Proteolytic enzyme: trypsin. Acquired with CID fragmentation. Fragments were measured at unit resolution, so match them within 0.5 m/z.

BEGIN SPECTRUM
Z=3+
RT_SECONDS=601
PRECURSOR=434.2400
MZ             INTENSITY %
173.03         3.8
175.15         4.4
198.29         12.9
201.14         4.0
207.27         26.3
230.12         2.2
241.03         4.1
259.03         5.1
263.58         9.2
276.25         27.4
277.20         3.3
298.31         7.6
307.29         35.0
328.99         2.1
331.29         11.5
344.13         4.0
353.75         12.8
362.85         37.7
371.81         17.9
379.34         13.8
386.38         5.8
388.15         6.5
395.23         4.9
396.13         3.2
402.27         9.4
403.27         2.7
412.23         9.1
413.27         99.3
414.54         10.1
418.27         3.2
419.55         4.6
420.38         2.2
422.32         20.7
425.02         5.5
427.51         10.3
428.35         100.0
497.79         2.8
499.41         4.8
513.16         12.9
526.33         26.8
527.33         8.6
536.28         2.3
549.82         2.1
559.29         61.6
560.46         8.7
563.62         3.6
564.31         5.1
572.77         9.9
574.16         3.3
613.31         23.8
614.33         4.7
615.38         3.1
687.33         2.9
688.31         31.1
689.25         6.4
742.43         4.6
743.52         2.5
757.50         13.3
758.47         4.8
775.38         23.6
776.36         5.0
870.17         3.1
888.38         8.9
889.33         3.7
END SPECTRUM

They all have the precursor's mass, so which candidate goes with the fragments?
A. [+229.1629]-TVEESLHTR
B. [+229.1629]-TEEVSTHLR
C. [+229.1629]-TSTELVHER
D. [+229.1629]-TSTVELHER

A, namely [+229.1629]-TVEESLHTR. Count the b and y ions that match: 17 for A, 10 for B, 5 for C and 6 for D.

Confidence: very high
Annotated peaks: {"175.15": "y1", "207.27": "y3(2+)", "263.58": "y4(2+)", "276.25": "y2", "307.29": "y5(2+)", "331.29": "b1", "362.85": "y6-H2O(2+)", "371.81": "y6(2+)", "379.34": "b5-H2O(2+)", "395.23": "y3-H2O", "402.27": "a2", "412.23": "b2-H2O", "413.27": "y3", "428.35": "precursor-H2O(3+)", "513.16": "b7(2+)", "526.33": "y4", "527.33": "y4 M+1", "559.29": "b3", "560.46": "b3 M+1", "613.31": "y5", "614.33": "y5 M+1", "688.31": "b4", "689.25": "b4 M+1", "742.43": "y6", "743.52": "y6 M+1", "775.38": "b5", "776.36": "b5 M+1", "888.38": "b6", "889.33": "b6 M+1"}